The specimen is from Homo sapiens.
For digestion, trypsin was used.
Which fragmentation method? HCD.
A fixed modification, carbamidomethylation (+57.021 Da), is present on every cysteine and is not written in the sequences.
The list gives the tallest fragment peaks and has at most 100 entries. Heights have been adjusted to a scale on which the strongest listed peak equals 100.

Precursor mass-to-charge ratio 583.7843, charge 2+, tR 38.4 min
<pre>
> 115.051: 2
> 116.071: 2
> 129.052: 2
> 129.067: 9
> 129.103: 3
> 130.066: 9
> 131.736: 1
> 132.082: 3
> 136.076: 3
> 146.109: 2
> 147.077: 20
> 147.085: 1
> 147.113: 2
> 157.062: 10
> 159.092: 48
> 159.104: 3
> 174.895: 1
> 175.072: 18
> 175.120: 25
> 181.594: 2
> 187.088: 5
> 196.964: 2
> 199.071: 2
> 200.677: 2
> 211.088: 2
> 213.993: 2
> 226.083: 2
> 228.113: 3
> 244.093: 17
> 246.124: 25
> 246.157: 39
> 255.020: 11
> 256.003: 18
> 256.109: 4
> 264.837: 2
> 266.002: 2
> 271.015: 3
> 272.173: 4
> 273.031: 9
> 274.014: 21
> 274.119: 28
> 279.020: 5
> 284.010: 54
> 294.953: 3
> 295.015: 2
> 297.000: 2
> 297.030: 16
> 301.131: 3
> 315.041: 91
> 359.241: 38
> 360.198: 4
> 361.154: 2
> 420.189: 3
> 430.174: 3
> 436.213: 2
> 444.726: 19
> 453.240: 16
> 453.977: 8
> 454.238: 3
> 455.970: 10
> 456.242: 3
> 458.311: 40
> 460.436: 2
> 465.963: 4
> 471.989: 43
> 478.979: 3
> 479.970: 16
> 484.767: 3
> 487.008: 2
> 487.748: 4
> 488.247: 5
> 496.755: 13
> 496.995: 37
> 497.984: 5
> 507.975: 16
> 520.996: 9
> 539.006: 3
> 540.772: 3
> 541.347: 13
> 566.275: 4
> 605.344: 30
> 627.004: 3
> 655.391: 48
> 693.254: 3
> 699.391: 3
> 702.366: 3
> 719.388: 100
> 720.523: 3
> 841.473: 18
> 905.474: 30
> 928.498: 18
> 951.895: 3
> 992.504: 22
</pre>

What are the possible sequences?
{"SSSWNM[Oxidation]VLAR": 0.99}

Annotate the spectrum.
mz,ion
147.077,a2
157.062,b2-H2O
159.092,imm. W
175.072,b2
175.120,y1
244.093,b3-H2O
246.124,int SW-CO
246.157,y2
256.109,int SW-H2O
274.119,int SW
301.131,int WN
359.241,y3
360.198,y6²⁺
361.154,int SSW
430.174,b4-H2O
444.726,y7-NH3²⁺
453.240,y7²⁺
458.311,y4
487.748,y8-H2O²⁺
488.247,y8-NH3²⁺
496.755,y8²⁺
541.347,y5-CH4SO
605.344,y5
655.391,y6-CH4SO
702.366,y6-NH3
719.388,y6
841.473,y7-CH4SO
905.474,y7
928.498,y8-CH4SO
992.504,y8

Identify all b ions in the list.
b2.

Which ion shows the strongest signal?
The signal at m/z 719.388 corresponds to y6, namely the last 6 residues (NMVLAR), charge 1+.